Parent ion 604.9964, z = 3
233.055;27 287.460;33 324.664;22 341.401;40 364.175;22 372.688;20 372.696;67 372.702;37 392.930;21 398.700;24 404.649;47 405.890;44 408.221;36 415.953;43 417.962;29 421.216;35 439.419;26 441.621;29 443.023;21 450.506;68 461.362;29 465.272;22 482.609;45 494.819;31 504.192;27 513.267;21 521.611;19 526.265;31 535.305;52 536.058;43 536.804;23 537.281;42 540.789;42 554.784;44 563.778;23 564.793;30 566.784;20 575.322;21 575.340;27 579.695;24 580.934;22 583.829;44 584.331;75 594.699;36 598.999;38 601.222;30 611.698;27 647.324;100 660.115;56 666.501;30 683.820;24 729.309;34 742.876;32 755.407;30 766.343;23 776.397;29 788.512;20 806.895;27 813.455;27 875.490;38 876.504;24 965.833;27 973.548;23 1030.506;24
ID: SGRFQAPPPSTLLRQGT 90%
Precursor mass error: +1.7 ppm; Backbone bonds with an ion: 6 of 16; Protein match: Integrator complex subunit 5 (Ints5, Q8CHT3); Observed mass: 1811.967 Da; Residues the ladder does not order: S1-A6, L12-T17
Peak annotations: [(647.324, "b6"), (372.696, "b7(2+)"), (535.305, "y10(2+)"), (554.784, "b11-18(2+)"), (583.829, "y11(2+)"), (598.999, "precursor-18(3+)"), (875.490, "y8"), (421.216, "b8(2+)"), (563.778, "b11(2+)"), (364.175, "b7-17(2+)"), (513.267, "b10(2+)"), (575.322, "y11-17(2+)")]

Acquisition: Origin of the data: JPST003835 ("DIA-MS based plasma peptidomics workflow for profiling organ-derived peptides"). Organism of origin: Mus musculus. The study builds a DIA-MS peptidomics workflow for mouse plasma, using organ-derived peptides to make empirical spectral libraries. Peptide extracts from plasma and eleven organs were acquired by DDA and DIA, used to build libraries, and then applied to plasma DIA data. Conditions of this sample: material: kidney; extract: endogenous peptide extract. Data were acquired on peptides that had not been treated with a protease. The instrument was timsTOF HT.